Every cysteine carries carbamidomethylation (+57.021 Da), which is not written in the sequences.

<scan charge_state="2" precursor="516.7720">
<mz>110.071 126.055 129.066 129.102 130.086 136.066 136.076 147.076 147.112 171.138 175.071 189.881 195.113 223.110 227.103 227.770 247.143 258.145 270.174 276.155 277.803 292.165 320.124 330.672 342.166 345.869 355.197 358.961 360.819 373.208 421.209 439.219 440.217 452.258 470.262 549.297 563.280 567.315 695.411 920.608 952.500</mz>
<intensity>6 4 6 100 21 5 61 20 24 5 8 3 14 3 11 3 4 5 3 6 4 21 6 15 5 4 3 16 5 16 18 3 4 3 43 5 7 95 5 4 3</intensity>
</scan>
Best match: SSYKPPPEK
Certainty: almost certain, 99%
Elemental formula: C47H73N11O15; Monoisotopic mass: 1031.5288 Da; Precursor mass error: +0.7 ppm; Intensity explained: 85%; Cleavages seen: 7 of 8; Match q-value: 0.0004; Protein: Rho GDP-dissociation inhibitor 3 (LOC118264084, A0A9R0EGF1); Protein's organism: Spodoptera frugiperda; Precursor neutral mass: 1031.529 Da
Peak labels: 129.102: y1-H2O, 567.315: y5, 136.076: imm Y, 470.262: y4, 147.112: y1, 130.086: y1-NH3, 292.165: int YK, 147.076: a2, 421.209: int PPPE, 373.208: y3, 330.672: b6++, 195.113: int PP, 227.103: int PE, 175.071: b2, 563.280: b5, 276.155: y2, 320.124: b3-H2O, 258.145: y2-H2O, 695.411: y6, 549.297: y5-H2O, 452.258: y4-H2O, 355.197: y3-H2O

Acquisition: Species in the dataset: Spodoptera frugiperda and Trichoplusia ni. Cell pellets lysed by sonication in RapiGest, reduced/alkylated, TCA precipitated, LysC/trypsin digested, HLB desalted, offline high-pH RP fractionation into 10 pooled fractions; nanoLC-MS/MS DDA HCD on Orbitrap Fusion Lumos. Sample details: strain: Sf21; material: cells; extract: tryptic peptides, high pH reversed-phase prefractionated; method: MaxQuant Andromeda peak list, HCD FTMS. Proteolysis was carried out with trypsin. Note that fragments of known charge are reported as if singly charged.